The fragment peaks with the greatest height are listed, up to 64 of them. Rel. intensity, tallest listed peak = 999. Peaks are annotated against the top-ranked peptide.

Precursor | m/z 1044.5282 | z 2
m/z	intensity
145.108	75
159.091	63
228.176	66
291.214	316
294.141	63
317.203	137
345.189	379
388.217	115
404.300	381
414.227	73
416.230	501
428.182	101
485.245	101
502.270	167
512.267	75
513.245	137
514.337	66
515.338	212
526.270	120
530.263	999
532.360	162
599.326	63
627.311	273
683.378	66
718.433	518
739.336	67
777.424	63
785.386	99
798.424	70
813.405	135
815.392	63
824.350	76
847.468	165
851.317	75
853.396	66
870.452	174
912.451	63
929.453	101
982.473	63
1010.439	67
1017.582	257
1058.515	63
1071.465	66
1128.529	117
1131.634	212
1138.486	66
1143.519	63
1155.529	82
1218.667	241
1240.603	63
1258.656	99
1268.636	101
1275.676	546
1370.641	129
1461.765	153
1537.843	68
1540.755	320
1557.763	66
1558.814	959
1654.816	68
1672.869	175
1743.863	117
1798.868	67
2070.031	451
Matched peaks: 145.108 is whole tag, 159.091 is imm. W, 291.214 is y1, 345.189 is b2, 404.300 is y2, 416.230 is b3, 512.267 is b4-H2O, 513.245 is b4-NH3, 515.338 is y3-NH3, 530.263 is b4, 532.360 is y3, 599.326 is a5, 627.311 is b5, 718.433 is y4, 813.405 is b6, 847.468 is y5, 853.396 is b7-NH3, 1017.582 is y7, 1128.529 is b10, 1131.634 is y8, 1218.667 is y9, 1258.656 is y10-NH3, 1275.676 is y10, 1370.641 is b12, 1461.765 is y11, 1558.814 is y12, 1654.816 is y13-H2O, 1672.869 is y13, 1743.863 is y14
Best hit: (+144.10)-AEANPWGSNGLEWQIK(+144.10)
Probability: 0.99
Calculated mass: 2087.0680 Da | Precursor error: -12.5 ppm | Cleavages seen: 14 of 15 | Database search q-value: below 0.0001 | Residues whose order the peaks leave open: A1-E2

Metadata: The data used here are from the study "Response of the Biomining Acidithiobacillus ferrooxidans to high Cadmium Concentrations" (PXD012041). Origin (species): Acidithiobacillus ferrooxidans ATCC 53993. Sample details: strain: ATCC 53993; material: cells; itraq mix: control (114), adapted to 100 mM CdSO4 (115), 60 min shock in 75 mM CdSO4 (116). enzyme=trypsin. MS used: TripleTOF 5600.